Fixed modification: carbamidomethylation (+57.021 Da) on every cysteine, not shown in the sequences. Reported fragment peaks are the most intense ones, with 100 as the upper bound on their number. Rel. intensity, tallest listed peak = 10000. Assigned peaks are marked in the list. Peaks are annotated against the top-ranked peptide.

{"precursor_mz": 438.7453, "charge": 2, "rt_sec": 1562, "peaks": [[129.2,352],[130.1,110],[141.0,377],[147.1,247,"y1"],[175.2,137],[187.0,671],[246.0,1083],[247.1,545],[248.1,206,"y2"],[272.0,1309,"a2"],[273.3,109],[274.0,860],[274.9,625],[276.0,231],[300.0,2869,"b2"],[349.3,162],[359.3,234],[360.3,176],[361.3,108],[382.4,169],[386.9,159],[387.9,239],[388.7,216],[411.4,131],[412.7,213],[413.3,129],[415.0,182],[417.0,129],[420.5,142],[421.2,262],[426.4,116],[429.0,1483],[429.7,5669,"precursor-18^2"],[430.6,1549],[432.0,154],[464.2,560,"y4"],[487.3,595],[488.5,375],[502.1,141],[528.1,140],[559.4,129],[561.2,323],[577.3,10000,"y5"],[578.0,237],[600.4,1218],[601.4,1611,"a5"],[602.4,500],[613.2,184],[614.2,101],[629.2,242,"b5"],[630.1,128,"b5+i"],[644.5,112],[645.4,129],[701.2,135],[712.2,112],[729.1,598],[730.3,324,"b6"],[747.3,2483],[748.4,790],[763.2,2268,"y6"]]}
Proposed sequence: IWLDTTK (prob. 0.99)
PTMs: none | Theoretical neutral mass: 875.4753 Da | Precursor error: +0.9 ppm | Intensity explained: 57% | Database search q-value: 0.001 | Protein match: Transporter, hydrophobe/amphiphile efflux-1 (HAE1) family (Amuc_2042, B2UP81) | Location: 187-193 | Protein's organism: Akkermansia muciniphila | Residues whose order the peaks leave open: D4-T5

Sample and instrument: Source organism: Akkermansia muciniphila ATCC BAA-835. Sample conditions: strain: Muc T (ATCC BAA-835); material: cells; genotype: wild type; medium: basal medium with 0.5% purified mucin; time: 15 h. The protease used was trypsin. The instrument was LTQ Orbitrap, and the fragmentation method was CID. Expect fragment mass errors of up to 0.5 m/z.